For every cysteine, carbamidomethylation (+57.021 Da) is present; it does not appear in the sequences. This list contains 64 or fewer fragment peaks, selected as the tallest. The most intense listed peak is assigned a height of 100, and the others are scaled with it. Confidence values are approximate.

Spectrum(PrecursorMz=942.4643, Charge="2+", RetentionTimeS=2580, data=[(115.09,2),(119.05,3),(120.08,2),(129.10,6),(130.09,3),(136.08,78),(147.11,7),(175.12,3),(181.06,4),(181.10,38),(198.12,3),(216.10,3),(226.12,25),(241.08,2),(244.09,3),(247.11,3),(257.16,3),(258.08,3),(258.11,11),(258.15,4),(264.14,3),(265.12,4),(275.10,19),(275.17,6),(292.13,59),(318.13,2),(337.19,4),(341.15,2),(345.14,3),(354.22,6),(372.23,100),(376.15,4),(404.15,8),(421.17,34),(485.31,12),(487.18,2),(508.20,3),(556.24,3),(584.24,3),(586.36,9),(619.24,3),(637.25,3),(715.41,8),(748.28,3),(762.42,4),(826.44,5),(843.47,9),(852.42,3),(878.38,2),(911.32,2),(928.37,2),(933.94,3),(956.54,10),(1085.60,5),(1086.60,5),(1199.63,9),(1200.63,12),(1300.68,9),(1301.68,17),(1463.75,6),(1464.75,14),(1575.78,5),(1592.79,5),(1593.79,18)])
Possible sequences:
- YQEYTNELQETLPQK, 99%
Elemental formula: C83H126N20O30; Calculated mass: 1882.8949 Da; Error: +10.2 ppm; Cleavages seen: 12 of 14; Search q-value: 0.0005; Neutral mass: 1882.914 Da
Matched peaks:
* 129.10 = y1-H2O
* 130.09 = y1-NH3
* 136.08 = imm(Y)
* 147.11 = y1
* 198.12 = int(PQ-CO)
* 216.10 = int(TN)
* 226.12 = int(PQ)
* 244.09 = int(NE)
* 247.11 = int(YT-H2O)
* 257.16 = y2-H2O
* 258.11 = int(QE)
* 258.15 = y2-NH3
* 264.14 = a2
* 265.12 = int(YT)
* 275.10 = b2-NH3
* 275.17 = y2
* 292.13 = b2
* 345.14 = int(TNE)
* 354.22 = y3-H2O
* 372.23 = y3
* 404.15 = b3-NH3
* 421.17 = b3
* 485.31 = y4
* 556.24 = a4
* 584.24 = b4
* 586.36 = y5
* 826.44 = y7-NH3
* 843.47 = y7
* 852.42 = y14-NH3(2+)
* 928.37 = b7
* 933.94 = p-NH3(2+)
* 956.54 = y8
* 1085.60 = y9
* 1086.60 = y9 M+1
* 1199.63 = y10
* 1200.63 = y10 M+1
* 1300.68 = y11
* 1463.75 = y12
* 1592.79 = y13

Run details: Species sampled: Homo sapiens. Enzyme: trypsin. How were the spectra acquired? On Q Exactive, using HCD.